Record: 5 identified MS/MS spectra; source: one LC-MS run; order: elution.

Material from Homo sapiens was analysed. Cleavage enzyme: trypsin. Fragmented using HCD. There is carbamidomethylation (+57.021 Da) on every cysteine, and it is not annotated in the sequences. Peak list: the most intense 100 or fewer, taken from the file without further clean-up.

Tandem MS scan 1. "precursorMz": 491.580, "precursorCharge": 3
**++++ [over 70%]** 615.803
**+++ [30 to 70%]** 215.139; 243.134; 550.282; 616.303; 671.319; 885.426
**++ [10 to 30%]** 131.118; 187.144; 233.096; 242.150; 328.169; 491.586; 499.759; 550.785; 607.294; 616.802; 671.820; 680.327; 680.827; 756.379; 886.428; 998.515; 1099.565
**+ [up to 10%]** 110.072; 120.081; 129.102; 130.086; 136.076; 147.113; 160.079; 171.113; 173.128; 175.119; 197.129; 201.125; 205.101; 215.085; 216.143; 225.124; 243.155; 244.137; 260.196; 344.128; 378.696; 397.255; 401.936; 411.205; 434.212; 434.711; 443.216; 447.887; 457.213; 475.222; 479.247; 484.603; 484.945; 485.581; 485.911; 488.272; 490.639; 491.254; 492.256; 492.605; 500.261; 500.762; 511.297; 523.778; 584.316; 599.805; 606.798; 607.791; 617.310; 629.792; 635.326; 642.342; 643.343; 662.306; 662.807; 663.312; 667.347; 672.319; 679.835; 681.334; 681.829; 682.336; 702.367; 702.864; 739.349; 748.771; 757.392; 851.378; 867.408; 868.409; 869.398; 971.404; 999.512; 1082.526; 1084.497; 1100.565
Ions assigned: 147.113 (y1); 260.196 (y2); 397.255 (y3); 511.297 (y4); 642.342 (y5); 756.379 (y6); 378.696 (y6^2); 885.426 (y7); 443.216 (y7^2); 998.515 (y8); 499.759 (y8^2); 1099.565 (y9); 550.282 (y9^2); 615.803 (y10^2); 680.327 (y11^2); 243.134 (b2); 475.222 (b4); 129.102 (y1-H2O); 130.086 (y1-NH3); 739.349 (y6-NH3); 867.408 (y7-H2O); 868.409 (y7-NH3); 434.212 (y7-H2O^2); 1082.526 (y9-NH3); 606.798 (y10-H2O^2); 607.294 (y10-NH3^2); 671.319 (y11-H2O^2); 225.124 (b2-H2O); 457.213 (b4-H2O); 215.139 (a2); 485.581 (prec-H2O^3); 485.911 (prec-NH3^3); 205.101 (internal MT-CO); 215.085 (internal MT-H2O); 233.096 (internal MT); 110.072 (immonium H); 216.143 (a2 isotope); 244.137 (b2 isotope); 434.711 (y7-H2O^2 isotope); 500.261 (y8^2 isotope); 500.762 (y8^2 2nd isotope); 550.785 (y9^2 isotope); 607.791 (y10-NH3^2 isotope); 616.303 (y10^2 isotope); 616.802 (y10^2 2nd isotope); 617.310 (y10^2 3rd isotope); 643.343 (y5 isotope); 671.820 (y11-H2O^2 isotope); 672.319 (y11-H2O^2 2nd isotope); 680.827 (y11^2 isotope); 681.334 (y11^2 2nd isotope); 886.428 (y7 isotope); 999.512 (y8 isotope); 1100.565 (y9 isotope)
Candidates, best first:
  LQ(+0.98)MTIENMNHLK 99%
Calculated mass: 1471.7163 Da
Source protein: Mini-chromosome maintenance complex-binding protein (MCMBP, Q9BTE3)
Residues: 420-431
Observed mass: 1471.718 Da

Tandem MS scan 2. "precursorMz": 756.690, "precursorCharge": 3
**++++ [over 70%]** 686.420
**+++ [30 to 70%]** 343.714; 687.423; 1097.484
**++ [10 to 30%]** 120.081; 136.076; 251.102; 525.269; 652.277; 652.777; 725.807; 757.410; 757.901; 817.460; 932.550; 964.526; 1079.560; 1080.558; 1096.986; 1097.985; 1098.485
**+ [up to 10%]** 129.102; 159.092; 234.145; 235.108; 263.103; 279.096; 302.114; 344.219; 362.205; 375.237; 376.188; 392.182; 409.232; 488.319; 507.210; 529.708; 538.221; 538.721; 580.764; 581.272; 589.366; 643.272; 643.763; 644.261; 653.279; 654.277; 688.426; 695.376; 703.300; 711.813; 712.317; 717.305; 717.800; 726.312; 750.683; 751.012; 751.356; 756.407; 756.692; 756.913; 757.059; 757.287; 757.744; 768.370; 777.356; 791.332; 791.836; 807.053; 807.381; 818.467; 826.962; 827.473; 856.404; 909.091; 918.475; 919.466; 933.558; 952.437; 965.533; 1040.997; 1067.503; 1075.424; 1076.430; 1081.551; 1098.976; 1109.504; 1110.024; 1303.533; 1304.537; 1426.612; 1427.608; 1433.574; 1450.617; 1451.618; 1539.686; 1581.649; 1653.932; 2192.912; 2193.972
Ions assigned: 375.237 (y3); 488.319 (y4); 589.366 (y5); 686.420 (y6); 343.714 (y6^2); 817.460 (y7); 409.232 (y7^2); 964.526 (y8); 1079.560 (y9); 1040.997 (y18^2); 302.114 (b2); 1075.424 (b9); 538.221 (b9^2); 1303.533 (b11); 652.277 (b11^2); 1450.617 (b12); 725.807 (b12^2); 1581.649 (b13); 791.332 (b13^2); 643.272 (b5-NH3); 529.708 (b9-NH3^2); 643.763 (b11-NH3^2); 1433.574 (b12-NH3); 717.305 (b12-NH3^2); 750.683 (prec-NH3^3); 235.108 (internal DF-CO); 263.103 (internal DF); 376.188 (internal IDF); 120.081 (immonium F); 159.092 (immonium W); 538.721 (b9^2 isotope); 644.261 (b11-NH3^2 isotope); 652.777 (b11^2 isotope); 653.279 (b11^2 2nd isotope); 687.423 (y6 isotope); 688.426 (y6 2nd isotope); 726.312 (b12^2 isotope); 751.012 (prec-NH3^3 isotope); 791.836 (b13^2 isotope); 818.467 (y7 isotope); 965.533 (y8 isotope); 1076.430 (b9 isotope); 1080.558 (y9 isotope); 1304.537 (b11 isotope); 1451.618 (b12 isotope)
Candidates, best first:
  WDETKGEDNIDFMPTILSR as its M+1 isotope 90%
Calculated mass: 2266.0576 Da
Source protein: DNA replication licensing factor MCM5 (MCM5, P33992)
Residues: 495-513
Observed mass: 2267.048 Da (M+1 peak)

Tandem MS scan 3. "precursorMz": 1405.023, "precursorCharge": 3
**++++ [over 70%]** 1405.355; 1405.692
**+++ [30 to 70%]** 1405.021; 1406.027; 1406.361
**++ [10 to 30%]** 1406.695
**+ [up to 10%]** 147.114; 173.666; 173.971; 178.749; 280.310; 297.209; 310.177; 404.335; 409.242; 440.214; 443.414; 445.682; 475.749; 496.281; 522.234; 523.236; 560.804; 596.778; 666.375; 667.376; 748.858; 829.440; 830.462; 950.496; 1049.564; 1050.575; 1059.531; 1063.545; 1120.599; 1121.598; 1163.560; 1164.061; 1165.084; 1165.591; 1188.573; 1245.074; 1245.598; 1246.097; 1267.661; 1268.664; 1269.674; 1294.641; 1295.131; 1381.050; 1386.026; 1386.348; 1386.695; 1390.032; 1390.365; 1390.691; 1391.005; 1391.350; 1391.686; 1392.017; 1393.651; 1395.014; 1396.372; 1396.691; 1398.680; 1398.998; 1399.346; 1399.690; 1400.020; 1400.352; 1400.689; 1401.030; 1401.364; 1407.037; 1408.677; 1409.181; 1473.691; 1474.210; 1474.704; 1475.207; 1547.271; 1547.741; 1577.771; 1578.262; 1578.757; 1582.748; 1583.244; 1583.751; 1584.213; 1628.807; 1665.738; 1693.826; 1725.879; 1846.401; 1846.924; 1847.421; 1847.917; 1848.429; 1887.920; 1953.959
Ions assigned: 147.114 (y1); 310.177 (y2); 409.242 (y3); 496.281 (y4); 666.375 (y6); 829.440 (y7); 1059.531 (y9); 1188.573 (y10); 1163.560 (y20^2); 1245.074 (y21^2); 1294.641 (y22^2); 1473.691 (y26^2); 1582.748 (y28^2); 1846.401 (y33^2); 522.234 (b4); 950.496 (b8); 475.749 (b8^2); 1049.564 (b9); 1120.599 (b10); 560.804 (b10^2); 1267.661 (b11); 1887.920 (b17); 1165.084 (b21^2); 1577.771 (b28^2); 1405.021 (prec^3); 523.236 (b4 isotope); 667.376 (y6 isotope); 1050.575 (b9 isotope); 1121.598 (b10 isotope); 1164.061 (y20^2 isotope); 1165.591 (b21^2 isotope); 1268.664 (b11 isotope); 1269.674 (b11 2nd isotope); 1405.355 (prec^3 isotope); 1405.692 (prec^3 2nd isotope); 1406.027 (prec^3 3rd isotope); 1578.262 (b28^2 isotope); 1578.757 (b28^2 2nd isotope); 1583.244 (y28^2 isotope); 1583.751 (y28^2 2nd isotope)
Candidates, best first:
  RYSDLTTLVAFPSSSVYPTKDEENNPLETEYGLSVYK 90%
Calculated mass: 4212.0427 Da
Source protein: DNA replication licensing factor MCM3 (MCM3, P25205)
Residues: 158-194
Observed mass: 4212.047 Da

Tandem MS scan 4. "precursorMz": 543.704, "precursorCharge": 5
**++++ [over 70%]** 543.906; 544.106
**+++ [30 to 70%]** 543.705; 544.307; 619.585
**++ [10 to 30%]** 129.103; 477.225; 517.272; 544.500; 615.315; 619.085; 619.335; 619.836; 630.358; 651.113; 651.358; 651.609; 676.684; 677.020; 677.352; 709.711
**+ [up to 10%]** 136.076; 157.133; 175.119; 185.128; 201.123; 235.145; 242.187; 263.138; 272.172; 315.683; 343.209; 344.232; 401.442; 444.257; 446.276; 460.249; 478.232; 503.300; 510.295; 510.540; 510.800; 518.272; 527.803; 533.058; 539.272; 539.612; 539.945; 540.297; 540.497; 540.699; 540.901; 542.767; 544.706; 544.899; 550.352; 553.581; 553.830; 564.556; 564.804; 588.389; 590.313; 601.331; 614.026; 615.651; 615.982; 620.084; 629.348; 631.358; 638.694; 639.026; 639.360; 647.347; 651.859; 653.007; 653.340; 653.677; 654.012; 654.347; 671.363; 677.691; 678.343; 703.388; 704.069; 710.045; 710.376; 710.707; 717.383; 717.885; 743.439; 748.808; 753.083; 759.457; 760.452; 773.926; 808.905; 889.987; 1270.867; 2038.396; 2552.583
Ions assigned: 175.119 (y1); 477.225 (y4); 590.313 (y5); 539.272 (y14^3); 615.315 (y16^3); 653.007 (y17^3); 676.684 (y18^3); 709.711 (y19^3); 242.187 (b2); 588.389 (b5); 344.232 (b6^2); 550.352 (b10^2); 540.297 (prec-NH3^5); 543.705 (prec^5); 446.276 (internal AFKV); 518.272 (internal DVFR); 478.232 (y4 isotope); 540.497 (prec-NH3^5 isotope); 540.699 (prec-NH3^5 2nd isotope); 540.901 (prec-NH3^5 3rd isotope); 543.906 (prec^5 isotope); 544.106 (prec^5 2nd isotope); 544.307 (prec^5 3rd isotope); 615.651 (y16^3 isotope); 615.982 (y16^3 2nd isotope); 653.340 (y17^3 isotope); 653.677 (y17^3 2nd isotope); 654.012 (y17^3 3rd isotope); 677.020 (y18^3 isotope); 677.352 (y18^3 2nd isotope); 677.691 (y18^3 3rd isotope); 710.045 (y19^3 isotope); 710.376 (y19^3 2nd isotope); 710.707 (y19^3 3rd isotope)
Candidates, best first:
  LKAFKVALLDVFREAHAQSIGMNR 90%
Calculated mass: 2713.4850 Da
Source protein: DNA replication licensing factor MCM3 (MCM3, P25205)
Residues: 744-767
Observed mass: 2713.484 Da

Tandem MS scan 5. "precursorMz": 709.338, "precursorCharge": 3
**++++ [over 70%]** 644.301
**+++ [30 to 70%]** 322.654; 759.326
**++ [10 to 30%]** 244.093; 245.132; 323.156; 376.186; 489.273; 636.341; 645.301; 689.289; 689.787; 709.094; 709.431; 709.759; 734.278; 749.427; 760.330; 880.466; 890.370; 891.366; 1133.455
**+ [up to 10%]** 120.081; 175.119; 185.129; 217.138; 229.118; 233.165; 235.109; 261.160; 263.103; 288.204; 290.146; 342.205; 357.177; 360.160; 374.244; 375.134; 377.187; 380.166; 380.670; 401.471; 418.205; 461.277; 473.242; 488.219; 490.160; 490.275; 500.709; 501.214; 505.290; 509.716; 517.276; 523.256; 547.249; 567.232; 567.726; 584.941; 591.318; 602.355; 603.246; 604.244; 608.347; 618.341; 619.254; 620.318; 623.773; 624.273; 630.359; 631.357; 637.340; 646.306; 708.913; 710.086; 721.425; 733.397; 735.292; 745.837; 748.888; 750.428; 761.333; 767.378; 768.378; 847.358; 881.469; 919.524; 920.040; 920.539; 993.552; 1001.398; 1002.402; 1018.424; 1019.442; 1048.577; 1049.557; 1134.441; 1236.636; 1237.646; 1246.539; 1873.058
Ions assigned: 175.119 (y1); 290.146 (y2); 418.205 (y3); 547.249 (y4); 644.301 (y5); 322.654 (y5^2); 759.326 (y6); 380.166 (y6^2); 890.370 (y7); 1018.424 (y8); 509.716 (y8^2); 1133.455 (y9); 567.232 (y9^2); 1246.539 (y10); 623.773 (y10^2); 689.289 (y11^2); 745.837 (y12^2); 263.103 (b2); 376.186 (b3); 489.273 (b4); 636.341 (b5); 749.427 (b6); 880.466 (b7); 993.552 (b8); 1236.636 (b10); 1001.398 (y8-NH3); 500.709 (y8-H2O^2); 235.109 (a2); 461.277 (a4); 608.347 (a5); 721.425 (a6); 217.138 (internal IM-CO); 229.118 (internal DL); 233.165 (internal LF-CO); 244.093 (internal DQ); 245.132 (internal IM); 261.160 (internal LF); 342.205 (internal DLL); 357.177 (internal LDQ); 360.160 (internal MLD); 374.244 (internal LLF); 375.134 (internal DQM); 473.242 (internal IMLD); 488.219 (internal MLDQ); 490.160 (internal DQMD); 120.081 (immonium F); 323.156 (y5^2 isotope); 377.187 (b3 isotope); 380.670 (y6^2 isotope); 490.275 (b4 isotope); 501.214 (y8-H2O^2 isotope); 624.273 (y10^2 isotope); 637.340 (b5 isotope); 645.301 (y5 isotope); 646.306 (y5 2nd isotope); 689.787 (y11^2 isotope); 750.428 (b6 isotope); 760.330 (y6 isotope); 761.333 (y6 2nd isotope); 881.469 (b7 isotope); 891.366 (y7 isotope); 1002.402 (y8-NH3 isotope); 1237.646 (b10 isotope)
Candidates, best first:
  FDLLFIMLDQMDPEQDR 99%
Calculated mass: 2124.9860 Da
Source protein: DNA replication licensing factor MCM3 (MCM3, P25205)
Residues: 479-495
Observed mass: 2124.992 Da